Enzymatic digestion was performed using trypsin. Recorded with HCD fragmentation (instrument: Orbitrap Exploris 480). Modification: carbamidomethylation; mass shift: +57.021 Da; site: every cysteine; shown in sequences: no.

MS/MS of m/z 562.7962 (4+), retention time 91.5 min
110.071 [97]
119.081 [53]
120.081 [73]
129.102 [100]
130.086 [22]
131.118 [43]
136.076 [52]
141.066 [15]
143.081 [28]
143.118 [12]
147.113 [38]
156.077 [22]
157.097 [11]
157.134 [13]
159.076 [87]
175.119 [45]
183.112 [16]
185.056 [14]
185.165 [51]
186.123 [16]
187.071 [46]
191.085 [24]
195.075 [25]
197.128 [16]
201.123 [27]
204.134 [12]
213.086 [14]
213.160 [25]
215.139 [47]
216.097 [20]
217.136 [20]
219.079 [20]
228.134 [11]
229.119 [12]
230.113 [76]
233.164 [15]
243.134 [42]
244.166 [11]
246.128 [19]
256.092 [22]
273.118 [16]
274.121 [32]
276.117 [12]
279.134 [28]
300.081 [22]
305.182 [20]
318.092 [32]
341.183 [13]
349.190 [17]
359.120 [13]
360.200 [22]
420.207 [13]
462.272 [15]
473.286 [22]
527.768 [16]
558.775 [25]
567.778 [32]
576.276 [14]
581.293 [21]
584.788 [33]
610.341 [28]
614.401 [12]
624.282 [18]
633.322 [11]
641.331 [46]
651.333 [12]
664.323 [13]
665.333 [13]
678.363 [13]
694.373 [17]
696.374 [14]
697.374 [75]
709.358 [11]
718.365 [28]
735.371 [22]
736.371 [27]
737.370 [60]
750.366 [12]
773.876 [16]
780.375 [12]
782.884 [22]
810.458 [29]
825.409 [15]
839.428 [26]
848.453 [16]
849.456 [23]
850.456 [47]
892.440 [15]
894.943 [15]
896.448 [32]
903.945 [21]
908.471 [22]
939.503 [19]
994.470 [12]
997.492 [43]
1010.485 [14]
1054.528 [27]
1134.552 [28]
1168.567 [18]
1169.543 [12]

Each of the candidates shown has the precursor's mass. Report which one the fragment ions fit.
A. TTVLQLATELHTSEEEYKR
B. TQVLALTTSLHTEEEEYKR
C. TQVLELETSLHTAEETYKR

(C)
Matching the b and y ions to the spectrum gives 1 for A, 3 for B and 12 for C.

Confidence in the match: very likely
Peak labels:
- 110.071: imm. H
- 136.076: imm. Y
- 175.119: y1
- 213.086: b2-17
- 230.113: b2
- 558.775: y9-18(2+)
- 567.778: y9(2+)
- 678.363: y5-18
- 696.374: y5
- 709.358: y12-18(2+)
- 718.365: y12(2+)
- 773.876: y13-18(2+)
- 782.884: y13(2+)
- 825.409: y6
- 839.428: y14(2+)
- 894.943: y15-18(2+)
- 896.448: y7
- 903.945: y15(2+)
- 997.492: y8
- 1134.552: y9
Likely co-fragmented peptide: DSDILGKYVD, charge 2, m/z 562.77; its peaks: b3 318.092, y5 581.293, y6 694.373, b8 892.440